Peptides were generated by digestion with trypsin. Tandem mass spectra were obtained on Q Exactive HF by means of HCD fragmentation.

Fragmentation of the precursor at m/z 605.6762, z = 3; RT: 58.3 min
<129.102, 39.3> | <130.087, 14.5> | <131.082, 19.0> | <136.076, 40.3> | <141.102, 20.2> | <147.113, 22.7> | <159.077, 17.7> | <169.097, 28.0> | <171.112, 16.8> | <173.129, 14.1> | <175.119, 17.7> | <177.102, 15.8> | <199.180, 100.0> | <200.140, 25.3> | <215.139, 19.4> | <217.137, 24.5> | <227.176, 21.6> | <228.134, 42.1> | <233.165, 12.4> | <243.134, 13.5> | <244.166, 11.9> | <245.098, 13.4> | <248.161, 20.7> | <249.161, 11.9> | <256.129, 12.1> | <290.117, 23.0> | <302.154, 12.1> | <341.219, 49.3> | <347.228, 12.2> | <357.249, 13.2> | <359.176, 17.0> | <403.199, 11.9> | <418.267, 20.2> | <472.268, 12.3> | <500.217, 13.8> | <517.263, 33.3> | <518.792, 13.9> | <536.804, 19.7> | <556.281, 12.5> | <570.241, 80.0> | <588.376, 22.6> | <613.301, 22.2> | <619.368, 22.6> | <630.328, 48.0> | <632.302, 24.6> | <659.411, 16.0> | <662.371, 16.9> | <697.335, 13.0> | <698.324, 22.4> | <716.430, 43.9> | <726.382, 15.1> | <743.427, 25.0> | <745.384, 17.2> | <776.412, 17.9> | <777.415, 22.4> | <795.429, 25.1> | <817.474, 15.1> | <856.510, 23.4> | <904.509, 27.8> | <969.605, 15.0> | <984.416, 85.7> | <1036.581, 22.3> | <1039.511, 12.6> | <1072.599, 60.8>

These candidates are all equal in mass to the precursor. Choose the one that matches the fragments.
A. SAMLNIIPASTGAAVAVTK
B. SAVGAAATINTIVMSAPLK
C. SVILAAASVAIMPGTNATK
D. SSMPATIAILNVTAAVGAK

(A)

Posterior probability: 99%
Matched peaks: y1-H2O 129.102, y1-NH3 130.087, a2 131.082, y1 147.113, b2 159.077, y2 248.161, PAS internal 256.129, b3 290.117, LNI internal 341.219, y3 347.228, MLN internal 359.176, b4 403.199, y4 418.267, b5-NH3 500.217, y12^2 536.804, y6 588.376, b6-NH3 613.301, b6 630.328, y7 659.411, y8 716.430, b7-NH3 726.382, y9 817.474, y10 904.509, y12 1072.599